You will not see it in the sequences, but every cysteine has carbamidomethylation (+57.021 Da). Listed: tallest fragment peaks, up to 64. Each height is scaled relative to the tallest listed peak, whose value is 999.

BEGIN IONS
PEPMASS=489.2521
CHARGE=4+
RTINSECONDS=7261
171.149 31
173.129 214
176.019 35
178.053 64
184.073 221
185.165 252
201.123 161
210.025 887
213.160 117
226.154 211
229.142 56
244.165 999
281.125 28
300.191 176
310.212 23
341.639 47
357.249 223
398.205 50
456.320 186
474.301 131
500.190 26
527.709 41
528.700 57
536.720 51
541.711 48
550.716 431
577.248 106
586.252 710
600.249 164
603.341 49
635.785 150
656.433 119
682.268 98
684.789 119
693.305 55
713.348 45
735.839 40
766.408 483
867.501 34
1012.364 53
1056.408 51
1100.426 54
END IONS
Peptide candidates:
#1 VQTSIDEMTGVVSIVLPK with a calcium ion in place of two protons (+37.947 Da); the site is not settled, low, 40%
#2 something unlisted, low, 60%
Matched peaks:
244.17: y2
357.25: y3
456.32: y4
656.43: y6
713.35: y13^2+
682.27: b6
1100.43: b10
226.15: y2-H2O
398.21: b4-H2O
300.19: int(VSI)
310.21: int(VLP)

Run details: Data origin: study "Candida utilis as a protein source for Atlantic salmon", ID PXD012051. The sample comes from Salmo salar. The sample: material: blood plasma. Digestion: trypsin. The spectra were recorded on Q Exactive.